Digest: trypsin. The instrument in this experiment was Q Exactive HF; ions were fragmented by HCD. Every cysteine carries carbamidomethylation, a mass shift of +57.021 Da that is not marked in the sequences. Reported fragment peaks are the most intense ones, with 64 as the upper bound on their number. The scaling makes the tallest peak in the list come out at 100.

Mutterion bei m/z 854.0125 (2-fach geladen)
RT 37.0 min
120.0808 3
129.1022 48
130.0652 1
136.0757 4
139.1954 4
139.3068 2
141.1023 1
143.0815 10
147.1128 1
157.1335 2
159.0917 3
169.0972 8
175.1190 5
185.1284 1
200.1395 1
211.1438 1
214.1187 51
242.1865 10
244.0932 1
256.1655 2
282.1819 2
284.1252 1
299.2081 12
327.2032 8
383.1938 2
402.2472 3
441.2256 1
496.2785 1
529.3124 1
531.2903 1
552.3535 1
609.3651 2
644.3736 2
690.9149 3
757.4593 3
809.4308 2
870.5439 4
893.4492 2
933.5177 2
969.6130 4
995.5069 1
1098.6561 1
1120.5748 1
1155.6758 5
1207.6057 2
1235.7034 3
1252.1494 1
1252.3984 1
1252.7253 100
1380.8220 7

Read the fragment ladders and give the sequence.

The neutral mass is 1706.010 Da for the 2+ precursor at m/z 854.0125.

y ladder, starting at 19.018 for water plus a proton, read from the C-terminus:
y1 175.1190: +156.1012 = R
y3 402.2472: +227.1282 = a gap that fits A + R, or L/I + N, or Q + V (order open)
y4 531.2903: +129.0431 = E
y5 644.3736: +113.0833 = L/I
y6 757.4593: +113.0857 = L/I
y7 870.5439: +113.0846 = L/I
y8 969.6130: +99.0691 = V
y9 1098.6561: +129.0431 = E
y10 1155.6758: +57.0197 = G
y11 1252.7253: +97.0495 = P
y12 1380.8220: +128.0967 = K
From the final y ion to the whole peptide (MH+): 326.20 = a gap, left open

In the b series, reading runs from the N-terminus and begins at a proton (1.007):
b2 143.0815: +142.0742 = tentatively A + A
b3 214.1187: +71.0372 = A
b4 327.2032: +113.0845 = L/I
b6 552.3535: +225.1503 = a gap that fits K + P (order open)

These singly charged ions give only part of the sequence: [142.0742 Da]ALKPGEVLLLE[227.1282 Da]R. Read L as L or I.

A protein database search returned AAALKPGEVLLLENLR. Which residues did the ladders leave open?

AA accounts for the 142.0742 gap (calc. 142.074).
NL accounts for the 227.1282 gap (calc. 227.127).
Peptide mass: 1706.009 Da (calculated).

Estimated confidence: 0.99
Marked peaks: 143.0815 (b2), 157.1335 (AL-CO internal), 175.1190 (y1), 185.1284 (AL internal), 214.1187 (b3), 242.1865 (LK internal), 244.0932 (EN internal), 256.1655 (AAL internal), 284.1252 (PGE internal), 299.2081 (a4), 327.2032 (b4), 383.1938 (PGEV internal), 402.2472 (y3), 496.2785 (PGEVL internal), 531.2903 (y4), 552.3535 (b6), 609.3651 (PGEVLL internal), 644.3736 (y5), 690.9149 (y12++), 757.4593 (y6), 870.5439 (y7), 969.6130 (y8), 1098.6561 (y9), 1155.6758 (y10), 1235.7034 (y11-NH3), 1252.7253 (y11), 1380.8220 (y12)